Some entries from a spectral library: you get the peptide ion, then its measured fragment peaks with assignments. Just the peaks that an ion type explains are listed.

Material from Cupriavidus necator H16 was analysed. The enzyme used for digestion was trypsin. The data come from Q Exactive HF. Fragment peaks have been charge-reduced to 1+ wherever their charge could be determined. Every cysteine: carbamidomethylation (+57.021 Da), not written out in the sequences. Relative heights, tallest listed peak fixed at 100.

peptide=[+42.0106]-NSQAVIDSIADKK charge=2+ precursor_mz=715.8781
101.072	52.7 (Imm-Q)
129.066	50.1 (a1)
129.102	80.9 (y1-H2O)
130.087	11.4 (y1-NH3)
147.113	21.8 (y1)
157.061	15.9 (b1)
171.114	12.5 (internal AV)
200.103	15.8 (internal QA)
216.098	49.2 (a2)
226.082	100.0 (b2-H2O)
244.093	29.8 (b2)
244.130	11.0 (internal DK)
275.207	58.7 (y2)
287.134	15.6 (internal SQA)
354.141	35.0 (b3-H2O)
372.154	55.4 (b3)
390.233	29.0 (y3)
425.176	28.9 (b4-H2O)
426.162	22.6 (b4-NH3)
443.188	54.8 (b4)
461.271	23.9 (y4)
542.257	16.9 (b5)
661.388	26.0 (y6)
776.409	31.7 (y7)
889.500	51.0 (y8)
988.570	34.2 (y9)
1187.668	17.9 (y11)
Confidence in the match: probable

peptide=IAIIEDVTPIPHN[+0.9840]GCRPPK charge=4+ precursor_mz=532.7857
102.056	16.0 (Imm-E)
110.072	46.6 (Imm-H)
129.102	16.3 (y1-H2O)
147.113	14.3 (y1)
157.134	76.5 (a2)
185.129	100.0 (b2)
298.213	54.2 (b3)
316.151	10.1 (internal DVT)
341.220	14.1 (y3)
350.144	14.4 (internal PHN[+0.9840])
358.161	18.2 (internal IED)
637.323	9.0 (y11 2+)
655.360	11.0 (b6)
714.370	21.4 (y6)
829.401	48.1 (y7)
1063.509	32.2 (y9)
Confidence in the match: confident